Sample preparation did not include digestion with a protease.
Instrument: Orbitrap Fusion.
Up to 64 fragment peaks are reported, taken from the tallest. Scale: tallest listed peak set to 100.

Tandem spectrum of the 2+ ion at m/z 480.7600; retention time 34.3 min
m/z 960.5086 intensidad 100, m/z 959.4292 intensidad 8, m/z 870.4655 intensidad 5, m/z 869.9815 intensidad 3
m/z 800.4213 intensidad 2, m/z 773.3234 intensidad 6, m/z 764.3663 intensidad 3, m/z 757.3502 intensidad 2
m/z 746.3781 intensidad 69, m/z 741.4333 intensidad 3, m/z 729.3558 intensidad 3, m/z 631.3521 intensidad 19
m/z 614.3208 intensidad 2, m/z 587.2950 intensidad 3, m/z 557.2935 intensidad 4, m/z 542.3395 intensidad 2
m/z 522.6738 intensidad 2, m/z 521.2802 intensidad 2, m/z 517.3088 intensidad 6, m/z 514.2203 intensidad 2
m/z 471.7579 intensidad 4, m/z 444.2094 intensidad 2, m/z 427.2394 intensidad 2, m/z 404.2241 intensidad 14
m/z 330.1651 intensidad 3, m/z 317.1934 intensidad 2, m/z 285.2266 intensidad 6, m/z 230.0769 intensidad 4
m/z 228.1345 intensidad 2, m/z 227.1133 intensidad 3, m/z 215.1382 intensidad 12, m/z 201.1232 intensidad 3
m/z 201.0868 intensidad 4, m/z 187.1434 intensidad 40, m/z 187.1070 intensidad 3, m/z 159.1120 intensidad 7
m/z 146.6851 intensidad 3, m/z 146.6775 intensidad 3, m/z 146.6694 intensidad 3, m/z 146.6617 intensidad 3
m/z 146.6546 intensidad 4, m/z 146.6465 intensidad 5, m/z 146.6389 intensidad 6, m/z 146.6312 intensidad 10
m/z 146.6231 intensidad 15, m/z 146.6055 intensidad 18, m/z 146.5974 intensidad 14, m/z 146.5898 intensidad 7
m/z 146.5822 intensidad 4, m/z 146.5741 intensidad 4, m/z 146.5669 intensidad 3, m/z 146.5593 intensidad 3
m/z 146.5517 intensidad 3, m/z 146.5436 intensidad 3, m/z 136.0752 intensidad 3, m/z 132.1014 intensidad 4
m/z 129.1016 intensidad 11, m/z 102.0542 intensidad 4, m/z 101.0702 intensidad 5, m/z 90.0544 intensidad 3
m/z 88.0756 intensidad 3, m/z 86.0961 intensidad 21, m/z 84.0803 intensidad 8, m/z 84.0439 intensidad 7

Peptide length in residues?
The peptide is 9 residues long.

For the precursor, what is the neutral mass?
959.505 Da; that is (m/z − 1.00728) times 2.

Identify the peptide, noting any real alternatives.
TLDNISRAA (high, 99%)

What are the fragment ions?
y1 (90.0544), y3 (317.1934), y4 (404.2241), y5 (517.3088), y6 (631.3521), y7 (746.3781), b2 (215.1382), b3 (330.1651), b4 (444.2094), b5 (557.2935), b7 (800.4213), y6-NH3 (614.3208), y7-NH3 (729.3558), a2 (187.1434), prec-H2O^2 (471.7579), prec (960.5086), L/I immonium (86.0961)

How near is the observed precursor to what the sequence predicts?
Calculation gives m/z 480.7591, hence an error of +1.9 ppm.

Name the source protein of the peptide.
NADPH-dependent 3-demethoxyubiquinone 3-hydroxylase, mitochondrial (COQ7, Q99807), residues 40 to 48.